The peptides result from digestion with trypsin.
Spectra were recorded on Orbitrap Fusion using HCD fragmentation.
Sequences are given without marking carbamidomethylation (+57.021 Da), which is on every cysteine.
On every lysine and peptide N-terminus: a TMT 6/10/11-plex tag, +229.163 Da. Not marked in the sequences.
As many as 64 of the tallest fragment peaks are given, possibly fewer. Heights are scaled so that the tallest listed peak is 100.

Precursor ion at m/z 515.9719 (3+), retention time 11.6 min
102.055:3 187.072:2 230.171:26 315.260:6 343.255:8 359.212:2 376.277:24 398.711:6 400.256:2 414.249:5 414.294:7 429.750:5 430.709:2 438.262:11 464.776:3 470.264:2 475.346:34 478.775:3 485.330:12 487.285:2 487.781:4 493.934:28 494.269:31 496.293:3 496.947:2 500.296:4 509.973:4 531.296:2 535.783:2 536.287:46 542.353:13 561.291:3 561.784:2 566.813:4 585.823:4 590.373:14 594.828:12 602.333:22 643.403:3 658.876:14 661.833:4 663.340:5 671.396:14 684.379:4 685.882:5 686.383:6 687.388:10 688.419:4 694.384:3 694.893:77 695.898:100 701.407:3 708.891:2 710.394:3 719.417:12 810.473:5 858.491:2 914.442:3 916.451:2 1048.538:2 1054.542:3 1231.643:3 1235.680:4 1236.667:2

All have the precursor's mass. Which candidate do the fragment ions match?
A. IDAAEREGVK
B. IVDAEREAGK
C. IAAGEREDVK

(C)
Ion matches (b and y): 6 for A, 4 for B and 17 for C.

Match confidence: 0.99
Fragment ions:
  376.277 y1+
  475.346 y2+
  590.373 y3+
  719.417 y4+
  438.262 y5++
  531.296 y7++
  566.813 y8++
  602.333 y9++
  343.255 b1+
  414.294 b2+
  485.330 b3+
  542.353 b4+
  671.396 b5+
  414.249 b6++
  478.775 b7++
  536.287 b8++
  585.823 b9++
  701.407 y4-H2O+
  858.491 y5-NH3+
  429.750 y5-NH3++
  494.269 y6-NH3++
  810.473 b6-NH3+
  470.264 b7-NH3++
  1054.542 b8-NH3+
  315.260 a1+
  643.403 a5+
  509.973 p-H2O+++
  187.072 internal-GE
  102.055 immonium E
  230.171 cleaved tag